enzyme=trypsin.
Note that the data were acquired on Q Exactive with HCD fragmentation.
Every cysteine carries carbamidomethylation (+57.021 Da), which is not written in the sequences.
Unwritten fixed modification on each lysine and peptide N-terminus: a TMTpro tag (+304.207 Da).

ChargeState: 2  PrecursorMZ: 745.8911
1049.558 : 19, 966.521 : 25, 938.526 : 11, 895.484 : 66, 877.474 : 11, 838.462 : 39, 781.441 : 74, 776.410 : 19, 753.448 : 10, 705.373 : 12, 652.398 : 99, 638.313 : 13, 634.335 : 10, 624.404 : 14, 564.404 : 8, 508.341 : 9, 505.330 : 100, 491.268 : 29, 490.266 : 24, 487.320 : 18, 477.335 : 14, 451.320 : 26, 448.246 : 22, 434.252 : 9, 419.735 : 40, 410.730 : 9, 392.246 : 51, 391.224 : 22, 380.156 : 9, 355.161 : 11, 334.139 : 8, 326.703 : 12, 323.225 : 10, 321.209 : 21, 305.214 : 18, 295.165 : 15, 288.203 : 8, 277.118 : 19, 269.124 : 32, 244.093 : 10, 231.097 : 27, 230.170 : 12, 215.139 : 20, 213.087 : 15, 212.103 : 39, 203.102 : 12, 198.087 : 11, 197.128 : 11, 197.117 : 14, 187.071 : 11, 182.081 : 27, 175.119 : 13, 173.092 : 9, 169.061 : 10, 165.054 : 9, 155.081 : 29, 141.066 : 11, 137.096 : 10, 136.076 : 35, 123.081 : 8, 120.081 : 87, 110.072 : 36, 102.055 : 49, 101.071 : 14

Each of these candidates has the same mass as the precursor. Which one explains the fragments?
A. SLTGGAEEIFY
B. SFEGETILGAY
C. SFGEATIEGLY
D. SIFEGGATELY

D, i.e. SIFEGGATELY. Matched b and y fragment ions: 4 for A, 2 for B, 3 for C and 9 for D.

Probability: 99%
Labelled peaks: 102.06 imm. E; 120.08 imm. F; 136.08 imm. Y; 155.08 AT-H2O internal; 169.06 EG-H2O internal; 173.09 AT internal; 182.08 y1; 187.07 EG internal; 203.10 TE-CO internal; 213.09 TE-H2O internal; 231.10 TE internal; 244.09 EGG internal; 277.12 FE internal; 295.17 y2; 305.21 whole tag; 334.14 FEG internal; 392.25 b1; 477.34 a2; 487.32 b2-H2O; 505.33 b2; 624.40 a3; 652.40 b3; 753.45 a4; 781.44 b4; 838.46 b5; 877.47 b6-H2O; 895.48 b6; 938.53 a7; 966.52 b7; 1049.56 b8-H2O